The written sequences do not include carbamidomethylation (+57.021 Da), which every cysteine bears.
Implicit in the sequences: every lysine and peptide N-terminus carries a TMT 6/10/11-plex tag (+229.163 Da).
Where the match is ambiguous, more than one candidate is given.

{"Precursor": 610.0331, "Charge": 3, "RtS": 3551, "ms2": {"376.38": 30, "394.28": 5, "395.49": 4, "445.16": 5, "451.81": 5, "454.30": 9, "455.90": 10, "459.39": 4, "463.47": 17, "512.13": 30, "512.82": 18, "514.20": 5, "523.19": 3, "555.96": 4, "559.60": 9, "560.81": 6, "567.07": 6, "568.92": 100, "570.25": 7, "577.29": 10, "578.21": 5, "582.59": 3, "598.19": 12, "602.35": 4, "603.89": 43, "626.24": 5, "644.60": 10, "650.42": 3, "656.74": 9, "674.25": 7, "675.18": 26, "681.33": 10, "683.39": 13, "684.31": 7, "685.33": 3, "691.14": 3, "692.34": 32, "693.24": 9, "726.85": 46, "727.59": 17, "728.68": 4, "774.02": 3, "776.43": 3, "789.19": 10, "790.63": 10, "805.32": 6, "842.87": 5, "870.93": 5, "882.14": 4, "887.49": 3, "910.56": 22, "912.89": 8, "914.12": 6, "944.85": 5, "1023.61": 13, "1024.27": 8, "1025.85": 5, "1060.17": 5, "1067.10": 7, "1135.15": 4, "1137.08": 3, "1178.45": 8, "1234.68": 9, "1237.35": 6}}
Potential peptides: {"ILDLPELIDNSK": "firm"}
Modified residues: only the fixed ones; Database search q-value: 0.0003; Precursor neutral mass: 1827.077 Da
Marked peaks:
376.38: y1
455.90: b6^2
463.47: y2
512.13: b7^2
568.92: b8^2
577.29: y3
578.21: y3 isotope
603.89: prec-H2O^3
683.39: b10^2
692.34: y4
693.24: y4 isotope
726.85: b11^2
910.56: b6
1023.61: b7

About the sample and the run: Sample origin: Homo sapiens. Experimental condition: material: cell line lysate. Digestion of the proteins employed trypsin. Mass spectrometer Orbitrap Fusion, fragmentation CID. MS2 resolution: low (0.5 m/z tolerance).